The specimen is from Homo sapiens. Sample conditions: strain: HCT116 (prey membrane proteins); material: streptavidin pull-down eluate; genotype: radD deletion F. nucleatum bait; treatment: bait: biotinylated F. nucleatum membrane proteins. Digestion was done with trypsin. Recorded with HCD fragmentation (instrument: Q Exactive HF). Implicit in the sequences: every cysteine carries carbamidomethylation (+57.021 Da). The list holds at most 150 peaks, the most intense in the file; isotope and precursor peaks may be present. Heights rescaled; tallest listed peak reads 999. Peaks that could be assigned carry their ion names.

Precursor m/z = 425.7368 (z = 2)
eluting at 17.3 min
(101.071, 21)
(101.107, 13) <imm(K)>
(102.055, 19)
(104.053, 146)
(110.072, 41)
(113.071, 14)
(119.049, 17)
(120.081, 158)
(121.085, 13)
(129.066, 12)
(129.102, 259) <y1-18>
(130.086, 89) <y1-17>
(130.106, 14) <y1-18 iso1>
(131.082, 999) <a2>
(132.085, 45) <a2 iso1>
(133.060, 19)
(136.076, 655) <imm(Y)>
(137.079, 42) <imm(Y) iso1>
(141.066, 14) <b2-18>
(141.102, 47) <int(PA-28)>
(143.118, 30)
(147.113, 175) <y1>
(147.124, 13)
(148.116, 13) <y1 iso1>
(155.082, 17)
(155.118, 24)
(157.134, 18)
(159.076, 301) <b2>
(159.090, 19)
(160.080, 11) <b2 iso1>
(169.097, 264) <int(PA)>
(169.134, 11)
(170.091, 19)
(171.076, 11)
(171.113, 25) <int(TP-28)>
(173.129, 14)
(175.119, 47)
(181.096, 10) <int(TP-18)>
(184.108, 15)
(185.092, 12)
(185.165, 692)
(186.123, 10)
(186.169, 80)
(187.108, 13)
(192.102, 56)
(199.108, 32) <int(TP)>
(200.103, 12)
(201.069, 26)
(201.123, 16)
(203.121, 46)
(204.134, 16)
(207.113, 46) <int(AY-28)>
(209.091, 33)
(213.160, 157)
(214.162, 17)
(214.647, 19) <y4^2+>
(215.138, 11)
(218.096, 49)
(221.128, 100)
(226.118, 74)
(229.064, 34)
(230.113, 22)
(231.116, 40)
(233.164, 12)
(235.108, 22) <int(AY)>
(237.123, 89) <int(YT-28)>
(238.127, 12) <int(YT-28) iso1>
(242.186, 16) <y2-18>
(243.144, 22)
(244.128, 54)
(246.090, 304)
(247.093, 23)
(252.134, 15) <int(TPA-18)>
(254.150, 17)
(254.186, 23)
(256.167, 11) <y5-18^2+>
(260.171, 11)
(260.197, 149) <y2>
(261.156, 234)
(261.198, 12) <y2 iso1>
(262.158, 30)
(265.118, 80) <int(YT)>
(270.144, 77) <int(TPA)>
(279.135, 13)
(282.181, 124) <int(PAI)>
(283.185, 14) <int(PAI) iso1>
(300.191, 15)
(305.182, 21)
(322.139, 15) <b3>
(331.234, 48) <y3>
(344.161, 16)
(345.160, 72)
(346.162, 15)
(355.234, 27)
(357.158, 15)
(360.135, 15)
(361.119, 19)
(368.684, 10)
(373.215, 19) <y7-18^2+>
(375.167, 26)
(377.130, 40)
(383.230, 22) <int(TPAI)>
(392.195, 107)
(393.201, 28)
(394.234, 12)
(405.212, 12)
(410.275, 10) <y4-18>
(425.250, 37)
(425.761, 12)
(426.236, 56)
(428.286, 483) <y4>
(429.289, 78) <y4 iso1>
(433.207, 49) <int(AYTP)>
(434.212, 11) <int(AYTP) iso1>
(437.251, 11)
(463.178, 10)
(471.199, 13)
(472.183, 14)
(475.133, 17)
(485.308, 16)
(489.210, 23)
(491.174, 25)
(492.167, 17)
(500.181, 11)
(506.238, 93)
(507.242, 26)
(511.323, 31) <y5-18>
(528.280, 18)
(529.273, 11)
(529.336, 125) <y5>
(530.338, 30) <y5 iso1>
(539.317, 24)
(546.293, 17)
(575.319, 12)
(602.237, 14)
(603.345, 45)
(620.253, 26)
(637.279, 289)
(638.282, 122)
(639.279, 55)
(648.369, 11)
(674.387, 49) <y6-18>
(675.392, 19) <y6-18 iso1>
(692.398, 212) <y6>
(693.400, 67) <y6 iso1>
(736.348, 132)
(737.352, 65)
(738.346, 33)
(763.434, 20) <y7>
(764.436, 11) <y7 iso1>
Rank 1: SAYTPAIK (near certain)
Modified residues: none
Molecular formula: C39H63N9O12
Theoretical neutral mass: 849.4596 Da
Precursor error: -0.7 ppm